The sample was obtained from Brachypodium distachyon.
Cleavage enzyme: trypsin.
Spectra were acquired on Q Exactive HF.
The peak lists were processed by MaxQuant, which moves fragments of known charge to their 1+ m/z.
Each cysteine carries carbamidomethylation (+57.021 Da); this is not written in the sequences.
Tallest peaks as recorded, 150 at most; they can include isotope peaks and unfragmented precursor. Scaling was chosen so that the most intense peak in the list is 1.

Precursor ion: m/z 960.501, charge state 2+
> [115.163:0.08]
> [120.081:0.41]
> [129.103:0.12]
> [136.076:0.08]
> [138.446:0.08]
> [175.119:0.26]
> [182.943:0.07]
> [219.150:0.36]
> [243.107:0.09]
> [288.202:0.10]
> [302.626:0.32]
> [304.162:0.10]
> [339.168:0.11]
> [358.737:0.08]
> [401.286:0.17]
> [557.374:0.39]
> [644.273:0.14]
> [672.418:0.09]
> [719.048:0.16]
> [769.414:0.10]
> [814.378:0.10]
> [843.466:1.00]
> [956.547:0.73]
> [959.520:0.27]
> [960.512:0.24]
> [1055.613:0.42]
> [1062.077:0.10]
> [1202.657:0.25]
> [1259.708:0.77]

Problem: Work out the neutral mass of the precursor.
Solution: With 1.00728 as the proton mass, (m/z − 1.00728) × 2 = 1918.987 Da.

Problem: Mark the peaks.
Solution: F immonium (120.081); y1 (175.119); a2 (219.150); internal NQ (243.107); y2 (288.202); b3 (304.162); y3 (401.286); y5 (557.374); b6-NH3 (644.273); y7-NH3 (769.414); y8 (843.466); y9 (956.547); y10 (1055.613); y12 (1259.708)

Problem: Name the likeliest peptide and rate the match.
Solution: FVGDNQGFVLGNDGVLLR (prob. 99%)

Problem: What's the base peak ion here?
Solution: m/z: 843.466 | Ion: y8 | Description: the last 8 residues (GNDGVLLR), charge 1+

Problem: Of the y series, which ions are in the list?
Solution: y1, y2, y3, y5, y8, y9, y10 and y12.

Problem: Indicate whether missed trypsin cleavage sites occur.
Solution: Zero.

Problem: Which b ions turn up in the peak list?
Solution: b3.